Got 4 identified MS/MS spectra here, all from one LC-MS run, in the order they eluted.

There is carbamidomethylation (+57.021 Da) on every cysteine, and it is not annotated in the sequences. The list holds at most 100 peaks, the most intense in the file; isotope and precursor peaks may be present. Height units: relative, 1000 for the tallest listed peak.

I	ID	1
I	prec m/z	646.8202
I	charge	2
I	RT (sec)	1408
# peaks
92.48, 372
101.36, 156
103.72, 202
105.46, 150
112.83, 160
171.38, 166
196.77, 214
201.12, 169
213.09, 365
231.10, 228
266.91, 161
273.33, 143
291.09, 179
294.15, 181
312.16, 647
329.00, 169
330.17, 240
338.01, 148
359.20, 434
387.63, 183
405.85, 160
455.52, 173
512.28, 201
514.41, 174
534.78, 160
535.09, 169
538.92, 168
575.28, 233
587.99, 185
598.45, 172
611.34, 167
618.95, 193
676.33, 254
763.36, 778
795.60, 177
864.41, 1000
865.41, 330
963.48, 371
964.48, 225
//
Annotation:
359.20 → y3 +PSR
575.28 → y5 +SE
676.33 → y6 +T
763.36 → y7 +S
864.41 → y8 +T
963.48 → y9 +V
231.10 → b2 +ET
330.17 → b3 +V
213.09 → b2-H2O
312.16 → b3-H2O
512.28 → b5-H2O
201.12 → int. TV
865.41 → y8 iso1
964.48 → y9 iso1
Possible peptides:
* ETVVTSTSEPSR (0.99)

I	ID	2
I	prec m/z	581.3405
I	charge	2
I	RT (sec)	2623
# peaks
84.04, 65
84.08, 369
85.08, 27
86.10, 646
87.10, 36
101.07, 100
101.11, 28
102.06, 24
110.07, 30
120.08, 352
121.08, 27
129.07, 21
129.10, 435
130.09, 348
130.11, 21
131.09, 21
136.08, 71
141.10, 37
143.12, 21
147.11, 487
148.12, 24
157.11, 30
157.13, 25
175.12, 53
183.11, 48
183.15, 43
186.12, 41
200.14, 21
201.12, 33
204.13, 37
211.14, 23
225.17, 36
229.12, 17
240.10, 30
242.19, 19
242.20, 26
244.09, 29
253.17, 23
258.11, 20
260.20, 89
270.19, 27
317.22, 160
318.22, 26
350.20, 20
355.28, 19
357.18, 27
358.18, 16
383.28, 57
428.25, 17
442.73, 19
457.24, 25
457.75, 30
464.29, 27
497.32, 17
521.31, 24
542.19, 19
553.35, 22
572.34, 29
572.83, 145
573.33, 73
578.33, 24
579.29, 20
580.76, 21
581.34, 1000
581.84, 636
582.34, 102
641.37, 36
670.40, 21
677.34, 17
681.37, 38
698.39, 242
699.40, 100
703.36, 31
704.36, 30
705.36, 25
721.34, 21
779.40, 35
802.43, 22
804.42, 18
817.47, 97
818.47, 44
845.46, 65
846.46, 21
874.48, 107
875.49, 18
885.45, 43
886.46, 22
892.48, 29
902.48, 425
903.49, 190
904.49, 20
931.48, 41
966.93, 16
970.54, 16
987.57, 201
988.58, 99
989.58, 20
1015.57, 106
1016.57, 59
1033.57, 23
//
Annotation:
147.11 → y1 +K
260.20 → y2 +L
317.22 → y3 +G
464.29 → y4 +F
521.31 → y5 +G
578.33 → y6 +G
779.40 → y8 +NS
892.48 → y9 +I
270.19 → b2 +RI
383.28 → b3 +I
497.32 → b4 +N
641.37 → b6 +SG
698.39 → b7 +G
845.46 → b8 +F
902.48 → b9 +G
1015.57 → b10 +L
129.10 → y1-H2O
130.09 → y1-NH3
242.19 → y2-H2O
874.48 → y9-H2O
253.17 → b2-NH3
681.37 → b7-NH3
885.45 → b9-NH3
242.20 → a2
355.28 → a3
670.40 → a7
817.47 → a8
987.57 → a10
572.34 → prec-H2O^2
572.83 → prec-NH3^2
581.34 → prec^2
428.25 → int. IINS
84.08 → immonium K-NH3
86.10 → immonium L/I
101.11 → immonium K
120.08 → immonium F
85.08 → immonium K-NH3 iso1
87.10 → immonium L/I iso1
121.08 → immonium F iso1
130.11 → y1-H2O iso1
131.09 → y1-NH3 iso1
148.12 → y1 iso1
318.22 → y3 iso1
573.33 → prec-NH3^2 iso1
581.84 → prec^2 iso1
582.34 → prec^2 iso2
699.40 → b7 iso1
818.47 → a8 iso1
846.46 → b8 iso1
875.49 → y9-H2O iso1
903.49 → b9 iso1
904.49 → b9 iso2
988.58 → a10 iso1
989.58 → a10 iso2
1016.57 → b10 iso1
Possible peptides:
* RIINSGGFGLK (0.99)

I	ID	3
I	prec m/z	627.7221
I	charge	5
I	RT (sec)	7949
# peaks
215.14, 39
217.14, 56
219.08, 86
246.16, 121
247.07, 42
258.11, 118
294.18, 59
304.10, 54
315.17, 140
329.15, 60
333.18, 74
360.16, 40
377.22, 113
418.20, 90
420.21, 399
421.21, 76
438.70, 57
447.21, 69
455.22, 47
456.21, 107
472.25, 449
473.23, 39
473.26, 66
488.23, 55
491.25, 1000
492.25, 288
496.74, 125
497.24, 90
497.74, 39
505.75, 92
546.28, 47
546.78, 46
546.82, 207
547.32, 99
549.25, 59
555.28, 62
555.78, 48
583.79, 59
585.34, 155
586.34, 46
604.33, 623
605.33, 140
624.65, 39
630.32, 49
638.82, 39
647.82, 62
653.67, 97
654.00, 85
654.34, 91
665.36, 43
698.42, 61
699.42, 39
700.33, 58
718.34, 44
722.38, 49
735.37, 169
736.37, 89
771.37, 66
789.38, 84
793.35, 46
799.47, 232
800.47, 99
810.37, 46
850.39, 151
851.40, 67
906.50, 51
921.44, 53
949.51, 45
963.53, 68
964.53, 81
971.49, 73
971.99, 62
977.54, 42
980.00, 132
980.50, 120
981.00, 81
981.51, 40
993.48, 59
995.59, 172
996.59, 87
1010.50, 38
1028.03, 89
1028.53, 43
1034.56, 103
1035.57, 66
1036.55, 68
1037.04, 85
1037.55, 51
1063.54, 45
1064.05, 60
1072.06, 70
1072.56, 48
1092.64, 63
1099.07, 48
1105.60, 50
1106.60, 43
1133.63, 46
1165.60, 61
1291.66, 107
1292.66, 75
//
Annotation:
333.18 → y3 +EGK
420.21 → y4 +S
491.25 → y5 +A
604.33 → y6 +L
735.37 → y7 +M
921.44 → y9 +AD
496.74 → y10^2 +A
810.37 → b7
456.21 → b8^2 +T
1010.50 → b9 +V
505.75 → b9^2
555.28 → b10^2 +V
583.79 → b11^2 +G
647.82 → b13^2 +AG
980.00 → b19^2
653.67 → b19^3
1072.06 → b21^2 +LA
315.17 → y3-H2O
473.23 → y5-H2O
718.34 → y7-NH3
793.35 → b7-NH3
447.21 → b8-H2O^2
546.28 → b10-H2O^2
638.82 → b13-H2O^2
971.49 → b19-NH3^2
1028.03 → b20-NH3^2
1063.54 → b21-NH3^2
1099.07 → b22-NH3^2
215.14 → int. IT
219.08 → int. DM-CO
247.07 → int. DM
258.11 → int. AAD
329.15 → int. AAAD
360.16 → int. DML
421.21 → y4 iso1
492.25 → y5 iso1
497.24 → y10^2 iso1
497.74 → y10^2 iso2
546.78 → b10-H2O^2 iso1
555.78 → b10^2 iso1
605.33 → y6 iso1
654.00 → b19^3 iso1
654.34 → b19^3 iso2
736.37 → y7 iso1
971.99 → b19-NH3^2 iso1
980.50 → b19^2 iso1
981.00 → b19^2 iso2
981.51 → b19^2 iso3
1028.53 → b20-NH3^2 iso1
1064.05 → b21-NH3^2 iso1
1072.56 → b21^2 iso1
Possible peptides:
* QSDKDHVTVVGAGITLHEALAAADMLASEGK (0.99)
Probable second peptide in the scan: MGDLTSIAPPVTLLPEAR, 3+, precursor 627.68. Ions: y2 246.16, b3 304.10, y4 472.25, y5 585.34, y6 698.42, b8 789.38, y7 799.47, y9 995.59, y10 1092.64

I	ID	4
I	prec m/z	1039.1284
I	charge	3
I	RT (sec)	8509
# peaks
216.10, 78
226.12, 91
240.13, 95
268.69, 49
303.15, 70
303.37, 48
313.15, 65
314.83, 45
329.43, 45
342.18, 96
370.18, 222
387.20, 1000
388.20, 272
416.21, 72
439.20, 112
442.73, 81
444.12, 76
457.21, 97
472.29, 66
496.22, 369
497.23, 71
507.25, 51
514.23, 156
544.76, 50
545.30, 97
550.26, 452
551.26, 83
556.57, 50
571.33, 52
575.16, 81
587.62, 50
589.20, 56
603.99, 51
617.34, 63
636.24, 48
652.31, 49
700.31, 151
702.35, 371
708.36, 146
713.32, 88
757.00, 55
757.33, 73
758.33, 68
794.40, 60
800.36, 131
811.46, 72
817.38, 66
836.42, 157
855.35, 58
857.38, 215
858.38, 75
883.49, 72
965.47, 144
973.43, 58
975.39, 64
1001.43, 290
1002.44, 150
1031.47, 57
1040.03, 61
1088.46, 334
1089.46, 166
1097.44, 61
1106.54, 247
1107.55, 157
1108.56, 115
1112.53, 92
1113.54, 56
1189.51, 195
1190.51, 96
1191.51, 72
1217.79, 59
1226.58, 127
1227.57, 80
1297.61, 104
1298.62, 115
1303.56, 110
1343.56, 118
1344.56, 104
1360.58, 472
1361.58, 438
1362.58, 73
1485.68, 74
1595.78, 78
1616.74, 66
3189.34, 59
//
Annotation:
545.30 → y4
708.36 → y5 +Y
836.42 → y6 +Q
965.47 → y7 +E
1112.53 → y8 +F
1226.58 → y9 +N
1297.61 → y10 +A
1113.54 → y8 iso1
1227.57 → y9 iso1
1298.62 → y10 iso1
Possible peptides:
* FTLDCTHPVEDGIM[Oxidation]DAANFEQYLQER (0.90)

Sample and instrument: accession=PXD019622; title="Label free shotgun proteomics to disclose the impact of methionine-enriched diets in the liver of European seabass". Sample source (organism): Dicentrarchus labrax. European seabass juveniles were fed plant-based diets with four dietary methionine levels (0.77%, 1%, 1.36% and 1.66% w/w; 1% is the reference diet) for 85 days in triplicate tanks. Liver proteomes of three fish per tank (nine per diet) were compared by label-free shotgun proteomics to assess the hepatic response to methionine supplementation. Experimental condition: material: liver; time: 85 days of feeding. The protease used was trypsin. Run on Q Exactive.